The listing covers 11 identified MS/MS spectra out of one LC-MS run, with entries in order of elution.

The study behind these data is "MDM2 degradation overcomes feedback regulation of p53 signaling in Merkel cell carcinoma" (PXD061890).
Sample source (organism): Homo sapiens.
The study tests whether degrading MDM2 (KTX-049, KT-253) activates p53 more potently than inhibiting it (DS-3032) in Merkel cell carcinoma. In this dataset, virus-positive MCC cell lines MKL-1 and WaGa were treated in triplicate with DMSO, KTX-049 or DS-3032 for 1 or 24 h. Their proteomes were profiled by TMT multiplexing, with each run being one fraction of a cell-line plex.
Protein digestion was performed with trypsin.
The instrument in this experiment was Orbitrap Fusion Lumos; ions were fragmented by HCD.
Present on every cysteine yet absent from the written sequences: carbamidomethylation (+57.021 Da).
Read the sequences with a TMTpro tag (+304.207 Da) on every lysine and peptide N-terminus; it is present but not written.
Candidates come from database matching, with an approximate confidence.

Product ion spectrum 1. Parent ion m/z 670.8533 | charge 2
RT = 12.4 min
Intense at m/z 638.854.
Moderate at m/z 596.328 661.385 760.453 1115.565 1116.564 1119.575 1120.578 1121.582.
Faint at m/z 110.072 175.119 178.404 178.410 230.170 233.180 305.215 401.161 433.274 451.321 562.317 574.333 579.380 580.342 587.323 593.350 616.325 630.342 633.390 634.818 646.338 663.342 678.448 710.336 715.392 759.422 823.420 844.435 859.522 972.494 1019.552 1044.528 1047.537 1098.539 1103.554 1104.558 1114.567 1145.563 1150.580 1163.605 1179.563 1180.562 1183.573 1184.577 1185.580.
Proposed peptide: QEVVVCM(ox)R - good
Mods: oxidation on M7
Precursor error: +0.6 ppm
Cleavages seen: 7 of 7
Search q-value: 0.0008
Peak identities:
- 175.119: y1
- 305.215: whole tag
- 433.274: b1
- 562.317: b2
- 616.325: y5-CH4SO
- 633.390: a3
- 638.854: precursor-CH4SO²⁺
- 661.385: b3
- 715.392: y6-CH4SO
- 760.453: b4
- 844.435: y7-CH4SO
- 859.522: b5
- 1019.552: b6

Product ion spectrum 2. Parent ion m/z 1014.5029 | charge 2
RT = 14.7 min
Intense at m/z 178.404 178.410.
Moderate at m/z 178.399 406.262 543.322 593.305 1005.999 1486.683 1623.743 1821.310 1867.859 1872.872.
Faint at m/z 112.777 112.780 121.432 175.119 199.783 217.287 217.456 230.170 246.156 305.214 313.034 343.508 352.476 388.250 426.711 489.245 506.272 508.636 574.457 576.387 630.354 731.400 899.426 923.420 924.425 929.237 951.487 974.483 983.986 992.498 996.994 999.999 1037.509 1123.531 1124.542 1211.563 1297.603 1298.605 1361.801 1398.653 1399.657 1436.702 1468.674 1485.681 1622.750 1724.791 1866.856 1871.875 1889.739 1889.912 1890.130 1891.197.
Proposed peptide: THSTSSSLGSGESPFSR - firm
Mods: only the fixed ones
Precursor error: +1.6 ppm
Cleavages seen: 10 of 16
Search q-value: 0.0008
Peak identities:
- 175.119: y1
- 305.214: whole tag
- 406.262: b1
- 489.245: y4-NH3
- 506.272: y4
- 543.322: b2
- 593.305: y5
- 630.354: b3
- 731.400: b4
- 923.420: y9
- 924.425: y9 iso1
- 974.483: b7-H2O
- 992.498: b7
- 1123.531: y11
- 1124.542: y11 iso1
- 1297.603: y13
- 1398.653: y14
- 1399.657: y14 iso1
- 1485.681: y15
- 1622.750: y16

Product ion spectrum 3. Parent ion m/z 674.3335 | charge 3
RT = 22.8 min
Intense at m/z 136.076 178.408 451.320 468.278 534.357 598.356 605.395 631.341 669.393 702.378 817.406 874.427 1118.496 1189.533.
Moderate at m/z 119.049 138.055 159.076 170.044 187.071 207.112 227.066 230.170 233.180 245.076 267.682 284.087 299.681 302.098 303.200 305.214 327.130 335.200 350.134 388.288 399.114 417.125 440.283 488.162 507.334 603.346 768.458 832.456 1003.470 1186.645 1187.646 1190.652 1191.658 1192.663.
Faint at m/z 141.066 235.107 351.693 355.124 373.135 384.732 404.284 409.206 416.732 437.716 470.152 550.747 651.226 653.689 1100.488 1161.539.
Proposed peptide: YYADGEDAYAM(ox)K - firm
Mods: oxidation on M11
Precursor error: +2.1 ppm
Cleavages seen: 11 of 11
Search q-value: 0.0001
Peak identities:
- 136.076: immonium Y
- 159.076: int. AD-CO
- 187.071: int. AD
- 207.112: int. YA-CO
- 227.066: int. ED-H2O
- 235.107: int. YA
- 245.076: int. ED
- 267.682: y2-CH4SO²⁺
- 284.087: int. DGE-H2O
- 299.681: y2²⁺
- 302.098: int. DGE
- 303.200: y3-CH4SO²⁺
- 305.214: whole tag
- 335.200: y3²⁺
- 350.134: int. YAD
- 373.135: int. ADGE
- 384.732: y4-CH4SO²⁺
- 416.732: y4²⁺
- 417.125: int. DGED
- 440.283: a1
- 451.320: y1
- 468.278: b1
- 534.357: y2-CH4SO
- 598.356: y2
- 603.346: a2
- 605.395: y3-CH4SO
- 631.341: b2
- 669.393: y3
- 702.378: b3
- 768.458: y4-CH4SO
- 817.406: b4
- 832.456: y4
- 874.427: b5
- 1003.470: b6
- 1100.488: b7-H2O
- 1118.496: b7
- 1161.539: a8
- 1189.533: b8

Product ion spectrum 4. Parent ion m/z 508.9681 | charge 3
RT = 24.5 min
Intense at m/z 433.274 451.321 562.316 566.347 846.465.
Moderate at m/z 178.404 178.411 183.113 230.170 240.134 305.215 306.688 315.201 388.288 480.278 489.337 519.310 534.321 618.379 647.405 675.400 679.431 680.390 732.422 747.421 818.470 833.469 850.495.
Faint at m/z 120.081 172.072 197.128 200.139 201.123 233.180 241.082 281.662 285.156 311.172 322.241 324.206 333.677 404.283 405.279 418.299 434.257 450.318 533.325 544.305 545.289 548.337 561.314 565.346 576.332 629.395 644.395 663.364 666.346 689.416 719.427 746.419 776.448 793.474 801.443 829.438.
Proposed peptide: QEIGNLDK - firm
Mods: only the fixed ones
Precursor error: +1.3 ppm
Cleavages seen: 7 of 7
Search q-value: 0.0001
Peak identities:
- 172.072: int. GN
- 285.156: int. IGN
- 305.215: whole tag
- 405.279: a1
- 433.274: b1
- 451.321: y1
- 534.321: a2
- 544.305: b2-H2O
- 545.289: b2-NH3
- 548.337: y2-H2O
- 562.316: b2
- 566.347: y2
- 647.405: a3
- 675.400: b3
- 679.431: y3
- 732.422: b4
- 776.448: y4-NH3
- 793.474: y4
- 818.470: a5
- 829.438: b5-NH3
- 833.469: y5-NH3
- 846.465: b5
- 850.495: y5

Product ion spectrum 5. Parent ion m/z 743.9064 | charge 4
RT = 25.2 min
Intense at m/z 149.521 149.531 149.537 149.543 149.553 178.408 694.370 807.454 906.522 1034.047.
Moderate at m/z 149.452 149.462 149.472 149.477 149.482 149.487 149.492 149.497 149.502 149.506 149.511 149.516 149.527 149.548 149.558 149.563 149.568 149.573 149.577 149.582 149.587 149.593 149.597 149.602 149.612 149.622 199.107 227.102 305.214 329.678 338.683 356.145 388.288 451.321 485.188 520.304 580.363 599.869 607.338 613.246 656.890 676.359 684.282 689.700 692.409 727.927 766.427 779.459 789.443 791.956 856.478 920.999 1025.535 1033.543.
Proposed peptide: SQSSIVPEEEQAANKGEEK - firm
Mods: only the fixed ones
Precursor error: +1.5 ppm
Cleavages seen: 15 of 18
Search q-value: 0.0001
Peak identities:
- 305.214: whole tag
- 356.145: int. PEE
- 451.321: y1
- 485.188: int. PEEE
- 520.304: b2
- 580.363: y2
- 599.869: y5²⁺
- 607.338: b3
- 613.246: int. PEEEQ
- 656.890: y6²⁺
- 676.359: b4-H2O
- 684.282: int. PEEEQA
- 689.700: y13³⁺
- 692.409: y7²⁺
- 694.370: b4
- 727.927: y8²⁺
- 766.427: y4
- 779.459: a5
- 791.956: y9²⁺
- 807.454: b5
- 856.478: y10²⁺
- 906.522: b6
- 920.999: y11²⁺
- 1025.535: y13-NH3²⁺
- 1034.047: y13²⁺

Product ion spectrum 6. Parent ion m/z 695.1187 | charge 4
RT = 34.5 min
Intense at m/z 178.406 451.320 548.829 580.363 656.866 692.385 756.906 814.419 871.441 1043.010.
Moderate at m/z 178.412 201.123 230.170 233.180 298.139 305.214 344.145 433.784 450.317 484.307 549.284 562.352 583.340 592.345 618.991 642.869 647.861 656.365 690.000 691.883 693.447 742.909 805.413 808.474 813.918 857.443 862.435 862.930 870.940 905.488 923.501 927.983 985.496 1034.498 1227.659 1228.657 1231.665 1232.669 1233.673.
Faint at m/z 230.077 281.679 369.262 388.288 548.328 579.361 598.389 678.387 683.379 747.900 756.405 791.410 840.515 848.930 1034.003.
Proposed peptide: KETESEAEDNLDDLEK - firm
Mods: only the fixed ones
Precursor error: +0.8 ppm
Cleavages seen: 15 of 15
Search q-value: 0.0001
Peak identities:
- 230.077: int. DN
- 281.679: y2-H2O²⁺
- 305.214: whole tag
- 344.145: int. LDD
- 369.262: b1²⁺
- 433.784: b2²⁺
- 451.320: y1
- 484.307: b3²⁺
- 548.829: b4²⁺
- 562.352: y2-H2O
- 580.363: y2
- 583.340: b5-H2O²⁺
- 592.345: b5²⁺
- 647.861: b6-H2O²⁺
- 656.866: b6²⁺
- 683.379: b7-H2O²⁺
- 692.385: b7²⁺
- 693.447: y3
- 747.900: b8-H2O²⁺
- 756.906: b8²⁺
- 805.413: b9-H2O²⁺
- 808.474: y4
- 814.419: b9²⁺
- 862.435: b10-H2O²⁺
- 862.930: b10-NH3²⁺
- 871.441: b10²⁺
- 905.488: y5-H2O
- 923.501: y5
- 927.983: b11²⁺
- 985.496: b12²⁺
- 1034.003: b13-H2O²⁺
- 1034.498: b13-NH3²⁺
- 1043.010: b13²⁺

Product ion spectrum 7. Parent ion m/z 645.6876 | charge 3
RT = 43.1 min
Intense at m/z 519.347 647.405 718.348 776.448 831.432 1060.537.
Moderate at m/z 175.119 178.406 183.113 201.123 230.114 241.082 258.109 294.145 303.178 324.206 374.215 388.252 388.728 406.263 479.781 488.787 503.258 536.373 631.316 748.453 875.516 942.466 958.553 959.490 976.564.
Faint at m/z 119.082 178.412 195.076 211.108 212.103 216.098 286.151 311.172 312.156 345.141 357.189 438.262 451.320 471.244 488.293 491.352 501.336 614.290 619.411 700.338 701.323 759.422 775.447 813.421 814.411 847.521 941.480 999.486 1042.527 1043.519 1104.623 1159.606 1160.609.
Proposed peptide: TLQEVTQLSQEAQR - firm
Mods: only the fixed ones
Precursor error: +0.8 ppm
Cleavages seen: 13 of 13
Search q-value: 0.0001
Peak identities:
- 175.119: y1
- 183.113: int. VT-H2O
- 201.123: int. VT
- 212.103: int. TQ-H2O
- 216.098: int. SQ
- 230.114: int. TQ
- 258.109: int. QE
- 286.151: y2-NH3
- 303.178: y2
- 345.141: int. SQE
- 357.189: y3-NH3
- 374.215: y3
- 406.263: b1
- 471.244: y8-H2O²⁺
- 491.352: a2
- 501.336: b2-H2O
- 503.258: y4
- 519.347: b2
- 614.290: y5-NH3
- 619.411: a3
- 631.316: y5
- 647.405: b3
- 700.338: y6-H2O
- 701.323: y6-NH3
- 718.348: y6
- 748.453: a4
- 759.422: b4-NH3
- 776.448: b4
- 813.421: y7-H2O
- 814.411: y7-NH3
- 831.432: y7
- 847.521: a5
- 875.516: b5
- 941.480: y8-H2O
- 942.466: y8-NH3
- 958.553: b6-H2O
- 959.490: y8
- 976.564: b6
- 1042.527: y9-H2O
- 1043.519: y9-NH3
- 1060.537: y9
- 1104.623: b7
- 1159.606: y10
- 1160.609: y10 iso1

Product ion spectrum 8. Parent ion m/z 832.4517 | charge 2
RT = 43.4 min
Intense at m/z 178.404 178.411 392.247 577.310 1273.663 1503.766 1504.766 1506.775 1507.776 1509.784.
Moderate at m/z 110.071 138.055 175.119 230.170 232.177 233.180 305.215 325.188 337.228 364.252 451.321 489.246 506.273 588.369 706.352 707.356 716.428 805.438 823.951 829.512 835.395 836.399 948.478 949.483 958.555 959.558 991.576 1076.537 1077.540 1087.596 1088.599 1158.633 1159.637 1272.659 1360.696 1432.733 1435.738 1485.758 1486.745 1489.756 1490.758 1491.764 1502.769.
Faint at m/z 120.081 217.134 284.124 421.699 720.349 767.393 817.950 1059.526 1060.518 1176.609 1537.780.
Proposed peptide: SPVQLEEAPFSR - firm
Mods: only the fixed ones
Precursor error: -0.8 ppm
Cleavages seen: 8 of 11
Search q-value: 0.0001
Peak identities:
- 120.081: immonium F
- 175.119: y1
- 305.215: whole tag
- 325.188: int. PVQ
- 364.252: a1
- 392.247: b1
- 489.246: y4-NH3
- 506.273: y4
- 577.310: y5
- 588.369: b3
- 706.352: y6
- 716.428: b4
- 829.512: b5
- 835.395: y7
- 836.399: y7 iso1
- 948.478: y8
- 958.555: b6
- 959.558: b6 iso1
- 1076.537: y9
- 1087.596: b7
- 1088.599: b7 iso1
- 1158.633: b8
- 1272.659: y11

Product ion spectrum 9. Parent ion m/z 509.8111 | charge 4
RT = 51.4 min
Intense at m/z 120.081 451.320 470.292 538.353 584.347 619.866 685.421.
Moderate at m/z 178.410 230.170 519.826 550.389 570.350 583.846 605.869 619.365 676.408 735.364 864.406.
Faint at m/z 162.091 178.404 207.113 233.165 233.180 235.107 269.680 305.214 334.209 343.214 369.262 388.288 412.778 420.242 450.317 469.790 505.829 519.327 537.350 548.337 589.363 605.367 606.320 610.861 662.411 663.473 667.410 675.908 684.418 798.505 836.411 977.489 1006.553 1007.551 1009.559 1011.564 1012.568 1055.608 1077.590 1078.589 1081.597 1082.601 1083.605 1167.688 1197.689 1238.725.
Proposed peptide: KSDVEAIFSK - firm
Mods: only the fixed ones
Precursor error: +0.9 ppm
Cleavages seen: 9 of 9
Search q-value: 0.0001
Peak identities:
- 120.081: immonium F
- 207.113: int. FS-CO
- 235.107: int. FS
- 269.680: y2²⁺
- 305.214: whole tag
- 334.209: y3-H2O²⁺
- 343.214: y3²⁺
- 369.262: b1²⁺
- 412.778: b2²⁺
- 451.320: y1
- 470.292: b3²⁺
- 519.826: b4²⁺
- 538.353: y2
- 584.347: b5²⁺
- 610.861: b6-H2O²⁺
- 619.866: b6²⁺
- 667.410: y3-H2O
- 676.408: b7²⁺
- 685.421: y3
- 798.505: y4
- 1167.688: b5
- 1238.725: b6

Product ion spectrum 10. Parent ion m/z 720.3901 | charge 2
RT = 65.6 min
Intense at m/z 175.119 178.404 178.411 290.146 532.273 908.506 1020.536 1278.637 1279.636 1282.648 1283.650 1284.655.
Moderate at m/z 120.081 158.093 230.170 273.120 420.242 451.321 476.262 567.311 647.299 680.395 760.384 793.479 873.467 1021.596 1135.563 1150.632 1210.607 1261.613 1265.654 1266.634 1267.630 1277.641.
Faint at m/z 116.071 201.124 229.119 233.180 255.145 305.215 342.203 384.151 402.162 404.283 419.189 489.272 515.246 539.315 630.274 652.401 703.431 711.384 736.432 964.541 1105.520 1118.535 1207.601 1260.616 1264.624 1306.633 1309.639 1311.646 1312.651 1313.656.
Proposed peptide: DFLLDIEDR - firm
Mods: only the fixed ones
Precursor error: +1.9 ppm
Cleavages seen: 8 of 8
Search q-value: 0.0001
Peak identities:
- 120.081: immonium F
- 158.093: y1-NH3
- 175.119: y1
- 201.124: int. LD-CO
- 229.119: int. LD
- 273.120: y2-NH3
- 290.146: y2
- 305.215: whole tag
- 342.203: int. LLD
- 402.162: y3-NH3
- 419.189: y3
- 420.242: b1
- 489.272: int. FLLD
- 515.246: y4-NH3
- 532.273: y4
- 539.315: a2
- 567.311: b2
- 630.274: y5-NH3
- 647.299: y5
- 652.401: a3
- 680.395: b3
- 711.384: precursor-H2O²⁺
- 760.384: y6
- 793.479: b4
- 873.467: y7
- 908.506: b5
- 1020.536: y8
- 1021.596: b6
- 1150.632: b7
- 1265.654: b8

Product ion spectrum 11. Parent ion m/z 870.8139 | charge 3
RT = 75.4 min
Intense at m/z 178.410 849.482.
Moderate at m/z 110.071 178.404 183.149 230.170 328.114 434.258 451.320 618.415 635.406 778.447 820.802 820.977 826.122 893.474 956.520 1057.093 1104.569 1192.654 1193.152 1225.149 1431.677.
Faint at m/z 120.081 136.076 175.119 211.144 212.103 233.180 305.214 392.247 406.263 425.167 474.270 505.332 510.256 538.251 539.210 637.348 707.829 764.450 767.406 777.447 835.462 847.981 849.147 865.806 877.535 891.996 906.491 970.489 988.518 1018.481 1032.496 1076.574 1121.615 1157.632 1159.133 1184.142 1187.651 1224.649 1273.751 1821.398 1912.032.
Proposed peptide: EM(ox)LFEGGPRPWILEPSK - good
Mods: oxidation on M2
Precursor error: +1.0 ppm
Cleavages seen: 7 of 16
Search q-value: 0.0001
Peak identities:
- 120.081: immonium F
- 305.214: whole tag
- 406.263: a1
- 434.258: b1
- 451.320: y1
- 635.406: y3
- 764.450: y4
- 777.447: b4-CH4SO
- 820.977: y12²⁺
- 849.482: precursor-CH4SO³⁺
- 877.535: y5
- 906.491: b5-CH4SO
- 970.489: b5
- 988.518: b14²⁺
- 1273.751: y8
- 1912.032: b14-CH4SO